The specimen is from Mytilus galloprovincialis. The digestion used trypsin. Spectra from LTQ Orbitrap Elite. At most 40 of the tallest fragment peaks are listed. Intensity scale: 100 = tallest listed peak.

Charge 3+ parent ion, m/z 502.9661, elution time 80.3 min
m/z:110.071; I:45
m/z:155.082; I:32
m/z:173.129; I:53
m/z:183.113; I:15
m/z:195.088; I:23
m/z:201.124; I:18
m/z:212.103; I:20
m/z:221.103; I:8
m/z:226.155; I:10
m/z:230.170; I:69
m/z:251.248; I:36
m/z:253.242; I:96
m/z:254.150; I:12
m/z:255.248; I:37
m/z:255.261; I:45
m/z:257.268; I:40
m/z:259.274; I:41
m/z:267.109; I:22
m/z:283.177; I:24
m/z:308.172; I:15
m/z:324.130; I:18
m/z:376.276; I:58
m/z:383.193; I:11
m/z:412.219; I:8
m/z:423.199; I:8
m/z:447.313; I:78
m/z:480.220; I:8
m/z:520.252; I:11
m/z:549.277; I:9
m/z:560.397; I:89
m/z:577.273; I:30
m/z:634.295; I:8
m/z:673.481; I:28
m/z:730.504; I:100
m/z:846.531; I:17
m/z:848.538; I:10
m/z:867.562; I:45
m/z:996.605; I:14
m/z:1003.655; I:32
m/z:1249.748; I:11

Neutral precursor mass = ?
1505.876 Da = 3 × (m/z − 1.00728).

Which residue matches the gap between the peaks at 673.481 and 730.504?
The gap equals 57.023 and corresponds to glycine (G), which has a residue mass of 57.021.

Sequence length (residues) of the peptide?
Peptide length = 13 residues.

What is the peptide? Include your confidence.
1. VTGPGVEHGILAK(tmt) - 0.99

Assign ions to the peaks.
730.50 y5+ | 560.40 y3+ | 447.31 y2+ | 230.17 whole tag | 376.28 y1+ | 173.13 a2+ | 867.56 y6+ | 110.07 imm. H | 155.08 internal GP | 577.27 internal PGVEHG | 673.48 y4+ | 195.09 internal HG | 267.11 internal EH | 212.10 internal GPG | 201.12 b2+ | 324.13 internal EHG | 308.17 internal HGI | 183.11 b2-H2O+ | 996.61 y7+ | 254.15 internal PGV | 520.25 internal PGVEH | 383.19 internal PGVE | 1249.75 y10+ | 412.22 b5+ | 423.20 internal GVEH

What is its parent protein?
Filamin (MGAL_10B000650, A0A8B6DL76), residues 1931 to 1943.

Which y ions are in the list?
y1, y2, y3, y4, y5, y6, y7 and y10.

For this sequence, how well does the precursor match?
Taking 502.9662 as the calculated m/z, the error equals -0.3 ppm.